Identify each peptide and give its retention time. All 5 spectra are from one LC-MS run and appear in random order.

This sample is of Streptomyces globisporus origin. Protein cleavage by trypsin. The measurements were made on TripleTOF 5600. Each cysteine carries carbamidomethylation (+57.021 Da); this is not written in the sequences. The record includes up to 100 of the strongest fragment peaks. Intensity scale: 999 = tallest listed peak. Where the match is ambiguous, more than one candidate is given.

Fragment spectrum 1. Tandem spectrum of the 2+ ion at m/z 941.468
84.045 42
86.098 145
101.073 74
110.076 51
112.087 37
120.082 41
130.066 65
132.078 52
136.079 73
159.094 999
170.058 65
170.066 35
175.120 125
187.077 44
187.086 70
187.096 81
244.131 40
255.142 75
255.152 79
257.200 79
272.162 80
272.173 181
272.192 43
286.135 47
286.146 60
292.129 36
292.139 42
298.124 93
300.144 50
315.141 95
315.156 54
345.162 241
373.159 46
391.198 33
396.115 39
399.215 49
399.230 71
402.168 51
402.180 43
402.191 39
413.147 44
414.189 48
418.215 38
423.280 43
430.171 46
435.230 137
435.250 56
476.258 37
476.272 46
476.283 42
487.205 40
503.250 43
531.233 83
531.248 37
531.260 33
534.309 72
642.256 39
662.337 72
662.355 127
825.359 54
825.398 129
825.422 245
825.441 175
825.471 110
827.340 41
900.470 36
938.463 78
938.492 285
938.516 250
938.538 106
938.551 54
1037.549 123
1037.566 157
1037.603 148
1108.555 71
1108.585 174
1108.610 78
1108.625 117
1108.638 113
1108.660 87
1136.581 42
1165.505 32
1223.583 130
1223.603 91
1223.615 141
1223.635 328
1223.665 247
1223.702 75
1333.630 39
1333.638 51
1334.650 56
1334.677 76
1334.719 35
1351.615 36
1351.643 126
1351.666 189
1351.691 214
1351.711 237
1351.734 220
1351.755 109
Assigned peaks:
- 84.045: immonium Q-NH3
- 86.098: immonium L/I
- 112.087: immonium R-NH3
- 159.094: immonium W
- 175.120: y1
- 255.142: y2-NH3
- 272.173: y2
- 345.162: b3
- 391.198: internal-YQV
- 418.215: y3-NH3
- 430.171: internal-WQD
- 435.230: y3
- 531.233: b4
- 534.309: y4
- 642.256: b5-NH3
- 662.355: y5
- 825.422: y6
- 827.340: b7-H2O
- 938.516: y7
- 1037.566: y8
- 1108.610: y9
- 1223.635: y10
- 1334.677: y11-NH3
- 1351.691: y11
Possible sequences:
- TGWWQDAVIYQVYPR (confidence 0.99)
Elution time: 41.9 minutes

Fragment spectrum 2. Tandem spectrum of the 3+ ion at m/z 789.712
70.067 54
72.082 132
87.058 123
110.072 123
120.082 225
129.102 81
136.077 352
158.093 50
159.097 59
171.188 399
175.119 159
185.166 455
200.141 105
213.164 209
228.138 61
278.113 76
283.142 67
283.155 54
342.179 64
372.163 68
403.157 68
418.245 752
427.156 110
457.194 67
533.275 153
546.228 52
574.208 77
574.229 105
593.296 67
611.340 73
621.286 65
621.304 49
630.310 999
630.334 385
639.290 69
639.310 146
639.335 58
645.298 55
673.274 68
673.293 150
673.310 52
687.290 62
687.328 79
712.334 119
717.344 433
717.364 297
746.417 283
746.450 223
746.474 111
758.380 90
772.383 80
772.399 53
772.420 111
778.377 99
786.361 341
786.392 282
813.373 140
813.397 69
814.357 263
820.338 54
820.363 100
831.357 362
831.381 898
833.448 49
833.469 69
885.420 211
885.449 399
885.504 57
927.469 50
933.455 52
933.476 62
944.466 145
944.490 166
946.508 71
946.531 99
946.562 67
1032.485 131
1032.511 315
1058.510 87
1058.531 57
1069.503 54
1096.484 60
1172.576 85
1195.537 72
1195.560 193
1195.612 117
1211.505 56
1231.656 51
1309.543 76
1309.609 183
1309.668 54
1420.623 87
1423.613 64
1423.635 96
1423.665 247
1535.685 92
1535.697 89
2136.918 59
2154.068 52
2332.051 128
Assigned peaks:
- 70.067: immonium P
- 72.082: immonium V
- 110.072: immonium H
- 120.082: immonium F
- 136.077: immonium Y
- 158.093: y1-NH3
- 175.119: y1
- 185.166: a2
- 213.164: b2
- 278.113: internal-YN
- 342.179: internal-NNL
- 418.245: y4
- 427.156: internal-SDSH
- 533.275: y5
- 621.304: b6-H2O
- 630.310: y6
- 639.310: b6
- 712.334: b12++
- 717.344: y7
- 758.380: a7
- 786.392: b7
- 813.373: y8-H2O
- 814.357: y8-NH3
- 831.381: y8
- 885.449: b8
- 927.469: y9-NH3
- 933.455: y16++
- 944.490: y9
- 1032.511: b9
- 1058.531: y10
- 1069.503: y19-NH3++
- 1172.576: y11
- 1195.560: b10
- 1309.609: b11
- 1423.665: b12
Possible sequences:
- VLSDSHFVFYNNLNSPDGSVR (confidence 0.99)
Elution time: 31.6 minutes

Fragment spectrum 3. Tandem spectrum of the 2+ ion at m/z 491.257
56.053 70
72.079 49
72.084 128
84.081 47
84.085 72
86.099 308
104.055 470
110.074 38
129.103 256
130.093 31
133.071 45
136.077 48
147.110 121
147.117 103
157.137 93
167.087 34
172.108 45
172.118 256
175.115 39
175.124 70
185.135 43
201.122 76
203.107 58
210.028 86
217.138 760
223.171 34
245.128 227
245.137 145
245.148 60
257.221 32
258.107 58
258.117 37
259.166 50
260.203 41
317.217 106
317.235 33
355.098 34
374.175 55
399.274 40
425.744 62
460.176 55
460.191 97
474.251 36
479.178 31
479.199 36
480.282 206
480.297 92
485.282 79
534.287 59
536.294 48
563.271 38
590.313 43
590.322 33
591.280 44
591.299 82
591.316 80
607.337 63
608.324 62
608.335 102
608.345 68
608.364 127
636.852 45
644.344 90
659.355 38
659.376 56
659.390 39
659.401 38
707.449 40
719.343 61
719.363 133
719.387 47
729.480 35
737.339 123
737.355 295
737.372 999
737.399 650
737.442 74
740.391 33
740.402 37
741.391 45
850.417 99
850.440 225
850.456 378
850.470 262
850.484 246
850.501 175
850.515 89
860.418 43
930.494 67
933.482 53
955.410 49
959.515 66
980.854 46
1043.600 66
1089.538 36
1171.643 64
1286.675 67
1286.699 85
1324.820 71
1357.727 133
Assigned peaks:
- 84.081: immonium K-NH3
- 86.099: immonium L/I
- 104.055: immonium M
- 129.103: y1-H2O
- 136.077: immonium Y
- 147.110: y1
- 217.138: a2
- 245.128: b2
- 317.217: y3
- 374.175: b3
- 425.744: y7++
- 480.282: y4
- 591.316: y5-NH3
- 608.345: y5
- 719.363: y6-H2O
- 737.372: y6
- 850.470: y7
Possible sequences:
- MLEQYGIK (confidence 0.99)
Elution time: 20.3 minutes

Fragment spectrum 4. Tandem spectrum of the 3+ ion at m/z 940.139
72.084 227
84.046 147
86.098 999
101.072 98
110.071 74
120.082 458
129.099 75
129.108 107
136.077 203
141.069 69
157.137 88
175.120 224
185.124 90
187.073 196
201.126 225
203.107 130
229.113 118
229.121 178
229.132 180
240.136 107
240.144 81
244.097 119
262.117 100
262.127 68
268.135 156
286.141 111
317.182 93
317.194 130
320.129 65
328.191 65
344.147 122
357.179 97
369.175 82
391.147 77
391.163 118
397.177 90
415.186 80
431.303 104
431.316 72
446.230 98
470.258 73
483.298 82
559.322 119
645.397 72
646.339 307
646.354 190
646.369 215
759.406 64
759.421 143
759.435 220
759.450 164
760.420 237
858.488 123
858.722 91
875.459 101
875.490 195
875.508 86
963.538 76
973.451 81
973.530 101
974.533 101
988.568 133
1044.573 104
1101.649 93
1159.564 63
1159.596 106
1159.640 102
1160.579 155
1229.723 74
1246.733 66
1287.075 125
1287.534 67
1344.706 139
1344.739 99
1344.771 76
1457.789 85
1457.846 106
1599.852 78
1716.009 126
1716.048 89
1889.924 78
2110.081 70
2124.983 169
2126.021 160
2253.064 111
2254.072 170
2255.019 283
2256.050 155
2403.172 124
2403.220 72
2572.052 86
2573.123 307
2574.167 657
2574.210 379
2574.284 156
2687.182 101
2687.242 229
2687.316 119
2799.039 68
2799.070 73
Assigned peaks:
- 72.084: immonium V
- 84.046: immonium E-H2O
- 86.098: immonium L/I
- 101.072: immonium Q
- 120.082: immonium F
- 136.077: immonium Y
- 187.073: b2
- 268.135: b3-H2O
- 286.141: b3
- 328.191: internal-VLD
- 344.147: internal-EVD
- 357.179: internal-LDQ
- 391.163: internal-FNE
- 397.177: b4-H2O
- 415.186: b4
- 431.303: y4
- 645.397: y6
- 875.490: y8
- 988.568: y9
- 1101.649: y10
- 1229.723: y11
- 1344.739: y12
- 1457.846: y13
- 2110.081: y18
- 2256.050: b19-NH3
Possible sequences:
- EGVEFFNEFYVLDQLITEVDGVKK (confidence 0.99)
Elution time: 58.8 minutes

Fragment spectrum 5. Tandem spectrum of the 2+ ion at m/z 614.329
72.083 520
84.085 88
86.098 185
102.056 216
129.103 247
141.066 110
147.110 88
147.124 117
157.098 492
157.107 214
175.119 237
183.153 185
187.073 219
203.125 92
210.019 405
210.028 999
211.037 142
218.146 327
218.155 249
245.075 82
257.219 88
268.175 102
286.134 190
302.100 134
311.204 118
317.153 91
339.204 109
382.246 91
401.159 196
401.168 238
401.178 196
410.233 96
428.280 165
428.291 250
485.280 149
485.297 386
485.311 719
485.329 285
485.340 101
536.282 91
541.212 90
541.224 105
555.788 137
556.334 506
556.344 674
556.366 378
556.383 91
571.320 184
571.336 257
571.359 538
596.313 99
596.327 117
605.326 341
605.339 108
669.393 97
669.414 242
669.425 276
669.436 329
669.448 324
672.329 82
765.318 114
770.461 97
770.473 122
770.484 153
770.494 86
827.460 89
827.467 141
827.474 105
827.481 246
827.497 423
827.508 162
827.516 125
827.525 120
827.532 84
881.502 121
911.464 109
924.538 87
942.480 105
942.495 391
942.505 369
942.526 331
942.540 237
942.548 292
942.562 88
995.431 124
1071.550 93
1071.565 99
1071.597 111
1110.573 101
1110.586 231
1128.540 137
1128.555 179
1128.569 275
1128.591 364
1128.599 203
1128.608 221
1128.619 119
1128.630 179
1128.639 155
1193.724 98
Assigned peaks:
- 72.083: immonium V
- 86.098: immonium L/I
- 102.056: immonium E
- 129.103: a2
- 147.110: y1
- 157.098: b2
- 218.146: y2
- 302.100: internal-GED
- 339.204: internal-LAGP
- 401.168: b4
- 428.291: y4
- 485.311: y5
- 536.282: y11++
- 541.224: b6-H2O
- 555.788: y12-H2O++
- 556.344: y6
- 605.326: parent-H2O++
- 669.425: y7
- 672.329: b7
- 770.473: y8
- 827.497: y9
- 942.526: y10
- 1071.565: y11
- 1110.573: y12-H2O
- 1128.591: y12
Possible sequences:
- VGEDGTLAGPIAK (confidence 0.99)
Elution time: 19.1 minutes